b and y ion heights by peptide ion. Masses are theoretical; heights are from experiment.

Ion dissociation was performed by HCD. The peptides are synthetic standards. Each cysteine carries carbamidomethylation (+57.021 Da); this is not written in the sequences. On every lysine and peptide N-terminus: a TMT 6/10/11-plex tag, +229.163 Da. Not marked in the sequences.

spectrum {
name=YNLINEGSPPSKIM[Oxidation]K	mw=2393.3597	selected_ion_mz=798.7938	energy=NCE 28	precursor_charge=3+
#peak_mz	rel_int	ion
637.899	100	y7 2+
1120.584	57	b8
620.361	29	b3
709.926	29	y9 2+
733.445	29	b4
831.468	29	y11 2+
376.276	14	y1
393.234	14	b1
879.993	14	b12 2+
}

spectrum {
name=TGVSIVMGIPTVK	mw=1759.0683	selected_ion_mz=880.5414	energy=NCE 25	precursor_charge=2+
#peak_mz	rel_int	ion
673.445	100	y4
1087.638	58	b9
974.591	42	y7
786.492	34	b6
376.276	31	y1
843.550	30	y6
687.424	25	b5
917.533	25	b7
487.308	21	b3
1073.659	19	y8
574.340	12	b4
1273.775	11	y10
331.218	8	b1
475.344	7	y2
1384.807	6	b12
388.239	4	b2
1186.743	4	y9
1429.865	4	y12
576.392	2	y3
1285.739	2	b11
1372.844	1	y11
}

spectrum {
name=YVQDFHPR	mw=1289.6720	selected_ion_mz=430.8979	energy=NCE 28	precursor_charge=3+
#peak_mz	rel_int	ion
272.172	100	y2
735.387	78	b4
278.653	49	y4 2+
492.302	43	b2
409.231	37	y3
393.234	32	b1
205.119	27	y3 2+
671.326	25	y5
556.299	22	y4
882.456	19	b5
175.119	14	y1
620.361	11	b3
510.261	5	b6 2+
799.385	5	y6
336.167	2	y5 2+
}

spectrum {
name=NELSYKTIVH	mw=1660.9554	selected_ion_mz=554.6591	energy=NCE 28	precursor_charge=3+
#peak_mz	rel_int	ion
753.950	100	b9 2+
704.416	91	b8 2+
156.077	76	y1
647.874	50	b7 2+
597.350	21	b6 2+
255.145	20	y2
473.256	8	b2
673.372	6	b4
586.340	5	b3
469.277	2	y4
595.361	2	y8 2+
344.213	1	b1
368.229	1	y3
495.303	1	y6 2+
}

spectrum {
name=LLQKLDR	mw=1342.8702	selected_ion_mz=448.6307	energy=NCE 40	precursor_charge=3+
#peak_mz	rel_int	ion
175.119	100	y1
343.254	30	b1
585.387	26	b6 2+
456.338	23	b2
471.331	20	b4 2+
584.397	15	b3
501.319	11	y6 2+
290.146	5	y2
403.230	5	y3
527.873	4	b5 2+
1001.630	3	y6
380.748	2	y4 2+
444.777	2	y5 2+
888.546	2	y5
760.488	1	y4
}

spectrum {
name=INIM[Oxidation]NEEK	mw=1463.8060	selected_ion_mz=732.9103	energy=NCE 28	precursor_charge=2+
#peak_mz	rel_int	ion
343.254	100	b1
376.276	59	y1
457.297	52	b2
505.318	35	y2
570.381	34	b3
831.460	23	b5
748.404	20	y4
1122.566	14	y7
634.361	12	y3
895.439	10	y5
717.417	9	b4
960.502	6	b6
1008.523	4	y6
561.787	2	y7 2+
}

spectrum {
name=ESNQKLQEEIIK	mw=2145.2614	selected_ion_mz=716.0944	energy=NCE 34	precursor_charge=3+
#peak_mz	rel_int	ion
772.920	100	b9 2+
376.276	77	y1
523.306	62	b5 2+
579.848	55	b6 2+
829.462	55	b10 2+
708.398	54	b8 2+
489.360	48	y2
643.877	48	b7 2+
602.444	38	y3
731.486	37	y4
860.529	32	y5
894.535	28	y11 2+
359.213	27	b1
886.004	27	b11 2+
988.588	26	y6
560.288	19	b3
688.346	16	b4
1101.672	12	y7
446.245	8	b2
793.998	7	y9 2+
729.968	6	y8 2+
1045.604	6	b5
}

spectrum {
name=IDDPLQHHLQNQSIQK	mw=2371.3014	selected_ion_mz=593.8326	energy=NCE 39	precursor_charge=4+
#peak_mz	rel_int	ion
504.334	100	y2
573.308	92	b3
376.276	54	y1
593.314	41	b8 2+
617.418	25	y3
594.351	24	y8 2+
713.886	17	b10 2+
649.856	15	b9 2+
704.450	15	y4
458.281	13	b2
524.785	12	b7 2+
770.907	12	b11 2+
911.504	12	b6
670.361	11	b4
514.274	10	b11 3+
343.254	8	b1
783.445	8	b5
1048.562	8	b7
476.260	7	b10 3+
834.936	5	b12 2+
252.671	3	y2 2+
878.452	3	b13 2+
556.960	2	b12 3+
309.213	1	y3 2+
395.879	1	b8 3+
1185.621	1	b8
}

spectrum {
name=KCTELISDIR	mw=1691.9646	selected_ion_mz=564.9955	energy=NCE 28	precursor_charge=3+
#peak_mz	rel_int	ion
703.392	100	b8 2+
288.203	67	y2
545.820	6	b5 2+
602.362	6	b6 2+
175.119	3	y1
489.278	3	b4 2+
}